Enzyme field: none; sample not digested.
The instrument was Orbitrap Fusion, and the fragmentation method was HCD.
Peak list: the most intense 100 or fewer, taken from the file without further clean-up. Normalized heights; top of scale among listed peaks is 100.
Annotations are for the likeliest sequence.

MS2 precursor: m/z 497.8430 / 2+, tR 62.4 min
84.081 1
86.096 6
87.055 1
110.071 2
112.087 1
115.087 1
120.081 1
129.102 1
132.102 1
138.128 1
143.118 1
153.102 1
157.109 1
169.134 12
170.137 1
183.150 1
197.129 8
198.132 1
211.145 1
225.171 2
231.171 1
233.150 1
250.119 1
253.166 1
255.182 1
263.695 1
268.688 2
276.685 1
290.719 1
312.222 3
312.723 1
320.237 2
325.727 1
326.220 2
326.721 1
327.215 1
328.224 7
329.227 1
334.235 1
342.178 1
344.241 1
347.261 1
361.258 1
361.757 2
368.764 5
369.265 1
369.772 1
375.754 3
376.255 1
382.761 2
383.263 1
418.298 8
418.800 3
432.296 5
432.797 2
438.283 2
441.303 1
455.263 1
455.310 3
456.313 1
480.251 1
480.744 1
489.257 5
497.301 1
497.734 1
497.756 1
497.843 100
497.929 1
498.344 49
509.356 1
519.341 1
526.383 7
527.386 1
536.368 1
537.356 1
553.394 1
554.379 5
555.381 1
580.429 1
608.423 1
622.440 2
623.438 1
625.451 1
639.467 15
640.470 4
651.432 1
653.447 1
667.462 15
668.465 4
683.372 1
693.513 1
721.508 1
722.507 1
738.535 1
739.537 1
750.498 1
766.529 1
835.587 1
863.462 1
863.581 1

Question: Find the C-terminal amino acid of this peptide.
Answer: Leucine or isoleucine (L/I).

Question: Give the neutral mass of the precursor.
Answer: Neutral mass = 2 × (m/z − 1.00728) = 993.671 Da.

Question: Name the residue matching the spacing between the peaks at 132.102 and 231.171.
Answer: The difference is 99.069, which corresponds to valine (V), residue mass 99.068.

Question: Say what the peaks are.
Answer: y1 at 132.102 | y2 at 231.171 | y3 at 328.224 | y4 at 441.303 | b3 at 327.215 | b4 at 455.310 | b5 at 554.379 | b6 at 667.462 | b6++ at 334.235 | b7++ at 382.761 | b8 at 863.581 | b8++ at 432.296 | b2-NH3 at 253.166 | b4-NH3 at 438.283 | b5-H2O at 536.368 | b5-NH3 at 537.356 | b5-H2O++ at 268.688 | a5 at 526.383 | a6 at 639.467 | a8 at 835.587 | p++ at 497.843 | immonium K-NH3 at 84.081 | immonium L/I at 86.096 | immonium R-NH3 at 112.087 | y3 isotope at 329.227 | b7++ isotope at 383.263 | b8++ isotope at 432.797 | b4 isotope at 456.313 | p++ isotope at 498.344 | a5 isotope at 527.386 | b5 isotope at 555.381 | a6 isotope at 640.470 | b6 isotope at 668.465

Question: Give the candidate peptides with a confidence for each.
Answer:
1. RLGKVIPVL - almost certain

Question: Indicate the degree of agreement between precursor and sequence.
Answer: That is an error of +1.6 ppm, since the calculated m/z is 497.8422.

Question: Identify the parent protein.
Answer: S100P-binding protein (S100PBP, Q96BU1), residues 294 to 302.

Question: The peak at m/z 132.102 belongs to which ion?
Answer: What appears at m/z 132.102 is y1, namely the last residue (L), charge 1+.

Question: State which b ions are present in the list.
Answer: b3, b4, b5, b6, b7 and b8.